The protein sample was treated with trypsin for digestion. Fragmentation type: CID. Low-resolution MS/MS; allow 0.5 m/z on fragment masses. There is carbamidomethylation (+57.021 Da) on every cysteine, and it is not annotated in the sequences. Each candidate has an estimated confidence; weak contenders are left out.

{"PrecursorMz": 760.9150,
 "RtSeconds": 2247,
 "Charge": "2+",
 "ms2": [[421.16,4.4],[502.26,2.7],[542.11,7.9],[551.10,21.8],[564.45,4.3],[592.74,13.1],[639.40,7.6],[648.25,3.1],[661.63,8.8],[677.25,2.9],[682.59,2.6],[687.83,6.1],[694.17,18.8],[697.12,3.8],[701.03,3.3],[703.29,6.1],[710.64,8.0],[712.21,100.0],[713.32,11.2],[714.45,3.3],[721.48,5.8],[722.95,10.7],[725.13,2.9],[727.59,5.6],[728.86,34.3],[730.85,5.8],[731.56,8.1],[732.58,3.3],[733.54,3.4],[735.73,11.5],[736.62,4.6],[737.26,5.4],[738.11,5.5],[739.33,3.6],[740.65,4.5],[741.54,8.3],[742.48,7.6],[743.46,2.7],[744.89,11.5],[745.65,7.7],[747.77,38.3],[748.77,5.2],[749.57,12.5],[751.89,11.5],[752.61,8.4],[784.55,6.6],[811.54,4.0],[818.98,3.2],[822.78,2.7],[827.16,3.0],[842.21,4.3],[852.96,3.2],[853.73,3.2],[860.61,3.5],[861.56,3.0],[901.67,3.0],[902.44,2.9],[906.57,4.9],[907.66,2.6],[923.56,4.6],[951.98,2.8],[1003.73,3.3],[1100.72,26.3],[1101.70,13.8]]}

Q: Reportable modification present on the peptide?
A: Yes. To be listed: cyclisation to pyroglutamate on the N-terminus and phosphorylation on T3.

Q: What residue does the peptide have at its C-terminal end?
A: Lysine (K).

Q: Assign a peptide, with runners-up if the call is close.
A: [-17.0265]-QKT[+79.9663]PPPVAPKPAVK 99%

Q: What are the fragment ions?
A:
| m/z | ion |
|---|---|
| 421.16 | b3 |
| 551.10 | y11(2+) |
| 639.40 | y6 |
| 694.17 | b6-H2O |
| 710.64 | y7 |
| 751.89 | parent-H2O(2+) |
| 784.55 | b8-H3PO4 |
| 906.57 | y9 |
| 907.66 | y9 13C |
| 1003.73 | y10 |
| 1100.72 | y11 |
| 1101.70 | y11 13C |

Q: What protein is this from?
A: Synaptopodin-2 (Synpo2, Q91YE8), residues 742 to 755.

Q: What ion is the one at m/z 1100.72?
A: m/z 1100.72: y11, the last 11 residues (PPPVAPKPAVK), charge 1+.

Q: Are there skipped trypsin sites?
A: 1: after K2.

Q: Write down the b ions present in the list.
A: b3.